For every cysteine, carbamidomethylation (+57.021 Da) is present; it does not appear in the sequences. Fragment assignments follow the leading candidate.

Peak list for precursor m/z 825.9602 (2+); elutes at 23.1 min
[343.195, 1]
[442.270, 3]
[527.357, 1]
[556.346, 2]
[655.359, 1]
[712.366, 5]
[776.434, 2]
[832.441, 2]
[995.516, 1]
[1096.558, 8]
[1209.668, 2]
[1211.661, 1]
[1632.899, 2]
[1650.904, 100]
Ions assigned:
y7: 832.441
y8: 995.516
y9: 1096.558
y10: 1209.668
y12++: 712.366
y13++: 776.434
b3: 343.195
b4: 442.270
precursor: 1650.904
Peptide: VKDVITYSKEEALR, firm
Modified residues: none
Molecular formula: C73H123N19O24
Monoisotopic mass: 1649.8988 Da
Bonds covered: 7 of 13
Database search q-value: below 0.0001

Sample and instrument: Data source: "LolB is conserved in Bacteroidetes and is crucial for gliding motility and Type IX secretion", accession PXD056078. Taxon: Flavobacterium johnsoniae. The digestion used trypsin. These spectra were measured on timsTOF Pro.